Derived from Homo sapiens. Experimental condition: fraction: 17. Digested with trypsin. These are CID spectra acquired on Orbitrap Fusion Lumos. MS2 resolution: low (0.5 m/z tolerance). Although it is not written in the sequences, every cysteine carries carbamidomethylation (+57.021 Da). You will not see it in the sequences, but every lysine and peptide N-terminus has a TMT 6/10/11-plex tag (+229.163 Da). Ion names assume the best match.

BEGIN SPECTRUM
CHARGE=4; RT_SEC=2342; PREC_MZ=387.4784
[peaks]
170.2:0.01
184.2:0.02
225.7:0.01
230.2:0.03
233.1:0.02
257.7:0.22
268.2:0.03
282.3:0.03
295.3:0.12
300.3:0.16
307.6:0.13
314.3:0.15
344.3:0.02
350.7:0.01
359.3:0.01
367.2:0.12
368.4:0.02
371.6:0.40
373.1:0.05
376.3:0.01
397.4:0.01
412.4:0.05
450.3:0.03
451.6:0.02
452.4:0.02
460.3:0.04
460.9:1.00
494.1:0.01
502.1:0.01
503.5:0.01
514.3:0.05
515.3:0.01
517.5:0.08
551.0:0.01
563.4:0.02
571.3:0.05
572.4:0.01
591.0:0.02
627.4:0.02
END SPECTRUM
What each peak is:
| m/z | ion |
|---|---|
| 412.4 | y5²⁺ |
| 460.9 | y6²⁺ +P |
| 307.6 | y6³⁺ |
| 517.5 | y7²⁺ +L |
| 591.0 | y8²⁺ +M(ox) |
| 367.2 | b1 +H |
| 514.3 | b2 +M(ox) |
| 257.7 | b2²⁺ |
| 627.4 | b3 +L |
| 314.3 | b3²⁺ |
| 368.4 | b1 13C |
| 515.3 | b2 13C |
Peptide matches:
1. HM(ox)LPSGFRK: 99%
Monoisotopic mass: 1545.8855 Da; Bonds covered: 4 of 8; From protein: Large ribosomal subunit protein eL32 (RPL32, P62910); Species: Homo sapiens; Residues the ladder does not order: S5-K9